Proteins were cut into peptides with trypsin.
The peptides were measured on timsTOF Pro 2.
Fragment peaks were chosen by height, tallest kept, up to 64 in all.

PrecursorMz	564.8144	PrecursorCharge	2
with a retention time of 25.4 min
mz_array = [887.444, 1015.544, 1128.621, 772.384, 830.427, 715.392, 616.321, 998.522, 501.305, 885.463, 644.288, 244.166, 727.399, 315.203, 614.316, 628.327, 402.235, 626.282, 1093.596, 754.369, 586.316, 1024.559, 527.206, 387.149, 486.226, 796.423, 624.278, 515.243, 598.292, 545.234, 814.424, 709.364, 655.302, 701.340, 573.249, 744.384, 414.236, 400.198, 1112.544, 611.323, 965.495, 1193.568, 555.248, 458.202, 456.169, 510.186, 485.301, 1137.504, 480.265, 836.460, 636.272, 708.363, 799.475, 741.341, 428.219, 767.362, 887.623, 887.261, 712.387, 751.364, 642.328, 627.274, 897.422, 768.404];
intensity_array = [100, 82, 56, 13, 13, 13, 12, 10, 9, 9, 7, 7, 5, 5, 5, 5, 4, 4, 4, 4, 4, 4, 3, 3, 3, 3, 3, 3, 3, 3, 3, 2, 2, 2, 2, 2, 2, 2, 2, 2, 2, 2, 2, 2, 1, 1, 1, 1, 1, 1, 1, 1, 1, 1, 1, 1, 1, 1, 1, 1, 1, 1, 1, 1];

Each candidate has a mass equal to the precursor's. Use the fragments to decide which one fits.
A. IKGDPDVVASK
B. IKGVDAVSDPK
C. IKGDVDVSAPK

Chosen: C (IKGDVDVSAPK). How many b and y ions does each candidate match? 5 for A, 6 for B and 14 for C.

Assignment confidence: almost certain, 99%
Fragment assignments: y(9) at 887.444, y(10) at 1015.544, p at 1128.621, y(8) at 830.427, y(7) at 715.392, y(6) at 616.321, y(10)-17 at 998.522, y(5) at 501.305, b(9) at 885.463, y(2) at 244.166, b(7) at 727.399, y(3) at 315.203, b(6) at 628.327, y(4) at 402.235, internal GDVD at 387.149, b(8)-18 at 796.423, b(8) at 814.424, b(4) at 414.236, b(10)-17 at 965.495